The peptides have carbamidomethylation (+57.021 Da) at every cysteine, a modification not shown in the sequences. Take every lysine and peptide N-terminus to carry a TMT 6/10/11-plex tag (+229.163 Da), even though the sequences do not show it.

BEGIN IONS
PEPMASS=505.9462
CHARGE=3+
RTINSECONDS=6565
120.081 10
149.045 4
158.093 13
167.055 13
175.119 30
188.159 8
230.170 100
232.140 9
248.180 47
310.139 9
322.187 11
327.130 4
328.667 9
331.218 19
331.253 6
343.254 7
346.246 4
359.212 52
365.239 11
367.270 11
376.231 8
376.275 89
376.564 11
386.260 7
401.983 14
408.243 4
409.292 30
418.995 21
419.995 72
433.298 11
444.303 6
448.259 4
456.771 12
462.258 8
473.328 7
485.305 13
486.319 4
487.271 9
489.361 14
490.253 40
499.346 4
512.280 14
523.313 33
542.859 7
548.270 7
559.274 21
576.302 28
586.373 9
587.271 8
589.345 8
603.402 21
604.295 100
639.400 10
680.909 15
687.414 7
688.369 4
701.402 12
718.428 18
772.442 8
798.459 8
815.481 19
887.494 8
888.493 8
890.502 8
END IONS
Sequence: EMNPPDNIK
How sure: very high
Modifications: only the fixed ones | Elemental formula: C60[13C]8H112N14[15N]2O20S | Calculated mass: 1514.8169 Da | Backbone bonds with an ion: 8 of 8 | Organism: Homo sapiens | Precursor neutral mass: 1514.817 Da
Annotated peaks: 604.295 -> b3 | 230.170 -> intact tag | 376.275 -> y1 | 359.212 -> b1 | 490.253 -> b2 | 576.302 -> a3 | 603.402 -> y3 | 815.481 -> y5 | 331.218 -> a1 | 718.428 -> y4 | 489.361 -> y2 | 701.402 -> y4-NH3 | 456.771 -> y6 2+ | 586.373 -> y3-NH3 | 310.139 -> internal PPD | 462.258 -> a2 | 798.459 -> y5-NH3 | 587.271 -> b3-NH3 | 448.259 -> y6-NH3 2+ | 327.130 -> internal PDN | 408.243 -> y5 2+

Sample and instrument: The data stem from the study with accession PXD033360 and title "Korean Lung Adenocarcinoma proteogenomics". Derived from Homo sapiens. Sample details: material: lung tissue; clinical group: never-smoker lung adenocarcinoma without EGFR or ALK alteration; extract: tryptic peptides, high-pH reversed-phase fraction, global proteome; fraction: 6. Proteolysis was carried out with trypsin. How were the spectra acquired? On Q Exactive, using HCD.